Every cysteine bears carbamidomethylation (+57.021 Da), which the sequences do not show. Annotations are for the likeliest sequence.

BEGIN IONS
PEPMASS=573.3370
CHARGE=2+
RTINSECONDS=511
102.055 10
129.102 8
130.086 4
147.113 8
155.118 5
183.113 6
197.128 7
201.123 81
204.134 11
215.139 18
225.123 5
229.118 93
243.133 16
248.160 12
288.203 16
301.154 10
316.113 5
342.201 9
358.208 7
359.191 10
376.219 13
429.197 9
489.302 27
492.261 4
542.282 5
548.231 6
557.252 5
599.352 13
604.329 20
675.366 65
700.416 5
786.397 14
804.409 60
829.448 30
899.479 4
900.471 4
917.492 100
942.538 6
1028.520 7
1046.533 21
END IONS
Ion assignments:
| m/z | ion |
|---|---|
| 147.113 | y1 |
| 204.134 | y2 |
| 700.416 | b6 |
| 829.448 | b7 |
| 942.538 | b8 |
| 129.102 | y1-H2O |
| 130.086 | y1-NH3 |
| 675.366 | y6-NH3 |
| 102.055 | Imm-E |
Suggested sequence: LRPSFVEIGK [strong]
Modifications: none | Calculated monoisotopic mass: 1144.6604 Da | Bonds covered: 4 of 9 | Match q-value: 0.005 | Measured neutral mass: 1144.659 Da | Order not fixed by the main ion series: L1-V6

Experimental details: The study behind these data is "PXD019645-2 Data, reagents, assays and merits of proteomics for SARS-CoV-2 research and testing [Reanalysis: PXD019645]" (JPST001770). Digested with trypsin. Acquisition was done on Orbitrap Fusion Lumos.